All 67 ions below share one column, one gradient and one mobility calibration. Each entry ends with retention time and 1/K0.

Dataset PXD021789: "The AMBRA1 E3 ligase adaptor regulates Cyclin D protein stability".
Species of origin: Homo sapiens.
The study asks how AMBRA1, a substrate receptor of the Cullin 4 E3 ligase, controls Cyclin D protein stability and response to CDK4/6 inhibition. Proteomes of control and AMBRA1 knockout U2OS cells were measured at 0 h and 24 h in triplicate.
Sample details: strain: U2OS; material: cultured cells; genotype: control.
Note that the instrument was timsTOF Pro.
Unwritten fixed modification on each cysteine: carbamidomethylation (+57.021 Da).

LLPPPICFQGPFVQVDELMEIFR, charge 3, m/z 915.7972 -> 1/K0 1.019, RT 46.9 min
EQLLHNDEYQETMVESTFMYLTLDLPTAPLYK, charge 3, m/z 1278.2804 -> 1/K0 1.178, RT 41.2 min
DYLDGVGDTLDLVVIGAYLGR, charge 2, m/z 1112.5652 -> 1/K0 1.249, RT 42.0 min
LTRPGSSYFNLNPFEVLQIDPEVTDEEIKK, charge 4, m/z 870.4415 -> 1/K0 1.048, RT 34.1 min
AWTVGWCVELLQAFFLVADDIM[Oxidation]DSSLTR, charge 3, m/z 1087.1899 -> 1/K0 1.267, RT 47.1 min
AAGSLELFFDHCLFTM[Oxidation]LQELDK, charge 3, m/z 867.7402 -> 1/K0 0.986, RT 38.1 min
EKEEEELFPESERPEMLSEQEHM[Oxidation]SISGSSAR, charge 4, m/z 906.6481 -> 1/K0 1.074, RT 18.8 min
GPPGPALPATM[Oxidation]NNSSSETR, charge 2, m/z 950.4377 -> 1/K0 1.112, RT 12.3 min
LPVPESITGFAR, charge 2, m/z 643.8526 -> 1/K0 0.954, RT 23.2 min
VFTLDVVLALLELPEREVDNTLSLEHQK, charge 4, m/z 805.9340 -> 1/K0 1.052, RT 46.9 min
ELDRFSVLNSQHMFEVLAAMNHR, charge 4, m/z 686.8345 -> 1/K0 0.953, RT 30.6 min
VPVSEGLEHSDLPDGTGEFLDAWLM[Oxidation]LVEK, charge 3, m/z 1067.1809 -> 1/K0 1.103, RT 41.0 min
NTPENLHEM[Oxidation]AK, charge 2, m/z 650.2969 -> 1/K0 0.931, RT 0.5 min
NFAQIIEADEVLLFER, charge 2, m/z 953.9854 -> 1/K0 1.149, RT 39.1 min
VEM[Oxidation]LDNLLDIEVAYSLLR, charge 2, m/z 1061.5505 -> 1/K0 1.228, RT 39.4 min
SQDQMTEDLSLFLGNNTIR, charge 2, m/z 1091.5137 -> 1/K0 1.228, RT 31.7 min
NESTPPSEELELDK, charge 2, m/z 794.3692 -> 1/K0 1.031, RT 14.4 min
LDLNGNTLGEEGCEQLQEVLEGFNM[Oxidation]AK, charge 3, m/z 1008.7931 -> 1/K0 1.063, RT 35.2 min
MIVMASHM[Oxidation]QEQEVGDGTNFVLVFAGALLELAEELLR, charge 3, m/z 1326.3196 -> 1/K0 1.243, RT 47.4 min
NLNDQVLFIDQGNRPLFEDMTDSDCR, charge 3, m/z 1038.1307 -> 1/K0 1.047, RT 28.9 min
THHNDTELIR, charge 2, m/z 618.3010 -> 1/K0 0.910, RT 2.3 min
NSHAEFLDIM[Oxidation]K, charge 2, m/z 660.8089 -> 1/K0 0.966, RT 14.4 min
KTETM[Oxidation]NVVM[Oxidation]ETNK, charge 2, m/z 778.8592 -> 1/K0 1.009, RT 3.1 min
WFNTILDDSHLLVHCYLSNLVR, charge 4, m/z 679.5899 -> 1/K0 0.974, RT 36.6 min
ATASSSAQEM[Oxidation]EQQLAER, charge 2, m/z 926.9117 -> 1/K0 1.087, RT 9.7 min
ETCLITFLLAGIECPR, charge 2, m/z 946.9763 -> 1/K0 1.158, RT 40.1 min
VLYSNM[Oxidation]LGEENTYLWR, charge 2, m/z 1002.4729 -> 1/K0 1.173, RT 24.1 min
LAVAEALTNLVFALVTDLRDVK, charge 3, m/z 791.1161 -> 1/K0 1.046, RT 47.1 min
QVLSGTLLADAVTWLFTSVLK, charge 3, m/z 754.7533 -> 1/K0 1.013, RT 47.2 min
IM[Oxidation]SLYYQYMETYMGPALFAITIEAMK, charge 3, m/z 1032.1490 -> 1/K0 1.229, RT 46.2 min
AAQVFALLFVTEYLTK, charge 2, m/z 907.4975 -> 1/K0 1.134, RT 42.8 min
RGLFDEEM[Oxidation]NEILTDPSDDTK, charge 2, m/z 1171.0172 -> 1/K0 1.253, RT 20.9 min
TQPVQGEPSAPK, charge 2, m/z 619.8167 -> 1/K0 0.920, RT 6.5 min
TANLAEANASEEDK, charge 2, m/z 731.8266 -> 1/K0 0.982, RT 7.0 min
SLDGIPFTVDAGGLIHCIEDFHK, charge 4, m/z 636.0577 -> 1/K0 0.887, RT 34.5 min
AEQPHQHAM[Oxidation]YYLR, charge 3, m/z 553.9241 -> 1/K0 0.860, RT 7.5 min
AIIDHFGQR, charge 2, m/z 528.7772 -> 1/K0 0.886, RT 11.6 min
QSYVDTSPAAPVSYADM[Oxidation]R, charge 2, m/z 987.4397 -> 1/K0 1.149, RT 17.0 min
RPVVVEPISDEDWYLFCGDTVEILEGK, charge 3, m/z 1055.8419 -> 1/K0 1.085, RT 35.4 min
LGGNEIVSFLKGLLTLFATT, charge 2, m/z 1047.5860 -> 1/K0 1.240, RT 47.2 min
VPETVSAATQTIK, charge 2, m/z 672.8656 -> 1/K0 0.969, RT 14.1 min
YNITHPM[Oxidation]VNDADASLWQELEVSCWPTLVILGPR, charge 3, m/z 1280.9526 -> 1/K0 1.176, RT 39.8 min
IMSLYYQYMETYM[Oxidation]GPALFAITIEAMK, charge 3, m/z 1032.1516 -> 1/K0 1.227, RT 42.5 min
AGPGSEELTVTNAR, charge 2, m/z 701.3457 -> 1/K0 0.985, RT 11.7 min
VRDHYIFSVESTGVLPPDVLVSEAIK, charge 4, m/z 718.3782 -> 1/K0 0.955, RT 30.8 min
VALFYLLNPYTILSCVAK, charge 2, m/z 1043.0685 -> 1/K0 1.223, RT 44.4 min
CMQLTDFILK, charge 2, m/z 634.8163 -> 1/K0 0.958, RT 27.5 min
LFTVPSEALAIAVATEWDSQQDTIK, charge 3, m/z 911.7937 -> 1/K0 1.149, RT 39.8 min
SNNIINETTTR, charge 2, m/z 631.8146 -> 1/K0 0.930, RT 9.8 min
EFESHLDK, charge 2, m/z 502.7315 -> 1/K0 0.855, RT 5.0 min
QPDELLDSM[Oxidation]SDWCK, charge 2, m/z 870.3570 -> 1/K0 1.079, RT 18.9 min
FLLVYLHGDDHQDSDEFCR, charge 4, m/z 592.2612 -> 1/K0 0.889, RT 22.6 min
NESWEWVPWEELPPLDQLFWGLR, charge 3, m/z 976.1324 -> 1/K0 1.006, RT 46.9 min
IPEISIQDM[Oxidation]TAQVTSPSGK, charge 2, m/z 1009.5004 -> 1/K0 1.176, RT 19.9 min
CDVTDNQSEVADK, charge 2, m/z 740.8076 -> 1/K0 0.995, RT 5.8 min
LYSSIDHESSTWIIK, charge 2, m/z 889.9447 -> 1/K0 1.155, RT 20.4 min
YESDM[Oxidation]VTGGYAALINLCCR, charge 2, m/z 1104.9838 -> 1/K0 1.221, RT 25.6 min
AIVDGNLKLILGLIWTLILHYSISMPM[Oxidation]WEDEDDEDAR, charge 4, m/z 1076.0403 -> 1/K0 1.185, RT 47.1 min
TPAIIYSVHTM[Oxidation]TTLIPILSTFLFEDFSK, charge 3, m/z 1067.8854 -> 1/K0 1.121, RT 44.5 min
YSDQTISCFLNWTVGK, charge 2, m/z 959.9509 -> 1/K0 1.143, RT 31.6 min
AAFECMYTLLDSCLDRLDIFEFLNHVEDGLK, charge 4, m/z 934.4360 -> 1/K0 1.089, RT 46.0 min
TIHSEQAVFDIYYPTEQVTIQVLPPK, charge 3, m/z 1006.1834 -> 1/K0 1.078, RT 30.4 min
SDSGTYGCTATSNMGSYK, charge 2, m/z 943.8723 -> 1/K0 1.121, RT 11.1 min
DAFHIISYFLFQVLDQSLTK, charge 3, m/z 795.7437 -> 1/K0 1.030, RT 47.2 min
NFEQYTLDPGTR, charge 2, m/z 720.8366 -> 1/K0 0.992, RT 17.2 min
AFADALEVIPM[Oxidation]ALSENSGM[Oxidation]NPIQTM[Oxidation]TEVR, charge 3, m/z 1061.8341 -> 1/K0 1.109, RT 32.7 min
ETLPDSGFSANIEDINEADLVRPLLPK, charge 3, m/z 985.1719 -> 1/K0 1.156, RT 32.3 min